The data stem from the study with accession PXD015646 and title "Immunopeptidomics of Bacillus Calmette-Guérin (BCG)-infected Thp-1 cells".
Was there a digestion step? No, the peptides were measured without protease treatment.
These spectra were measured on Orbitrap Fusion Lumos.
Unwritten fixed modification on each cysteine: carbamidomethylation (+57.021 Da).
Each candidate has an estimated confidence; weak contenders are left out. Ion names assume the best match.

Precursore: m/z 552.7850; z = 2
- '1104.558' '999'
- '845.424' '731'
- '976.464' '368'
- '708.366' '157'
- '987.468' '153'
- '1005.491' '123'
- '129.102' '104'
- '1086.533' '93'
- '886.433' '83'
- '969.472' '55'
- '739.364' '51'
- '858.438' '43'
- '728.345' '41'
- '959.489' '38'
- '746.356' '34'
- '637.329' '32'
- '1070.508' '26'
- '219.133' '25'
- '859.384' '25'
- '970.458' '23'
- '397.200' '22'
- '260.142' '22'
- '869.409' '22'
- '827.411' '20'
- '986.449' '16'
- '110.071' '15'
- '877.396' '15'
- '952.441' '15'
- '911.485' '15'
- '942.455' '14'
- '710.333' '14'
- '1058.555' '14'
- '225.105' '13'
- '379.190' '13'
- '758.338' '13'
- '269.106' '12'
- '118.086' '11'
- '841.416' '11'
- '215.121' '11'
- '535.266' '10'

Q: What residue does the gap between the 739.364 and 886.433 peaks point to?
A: Delta = 147.069; match: phenylalanine (F) (residue mass 147.068).

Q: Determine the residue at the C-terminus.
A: Valine, i.e. V.

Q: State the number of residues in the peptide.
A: Peptide length = 9 residues.

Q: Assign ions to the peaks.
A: 118.086: y1 +V; 219.133: y2 +T; 637.329: y5 +RDF; 708.366: y6 +A; 845.424: y7 +H; 976.464: y8 +M; 260.142: b2 +KM; 397.200: b3 +H; 739.364: b6 +ARD; 886.433: b7 +F; 827.411: y7-18; 379.190: b3-18; 869.409: b7-17; 969.472: b8-18; 970.458: b8-17; 858.438: a7; 1104.558: precursor; 269.106: internal MH; 110.071: imm(H)

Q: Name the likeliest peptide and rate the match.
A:
1. KMHARDFTV (0.99)

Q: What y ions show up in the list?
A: y1, y2, y5, y6, y7 and y8.

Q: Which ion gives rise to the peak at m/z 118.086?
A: At m/z 118.086: y1, corresponding to the last residue (V), charge 1+.

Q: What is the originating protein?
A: Eukaryotic initiation factor 4A-I (EIF4A1, P60842, Homo sapiens), residues 291 to 299; it is shared, with other genes numbering 1.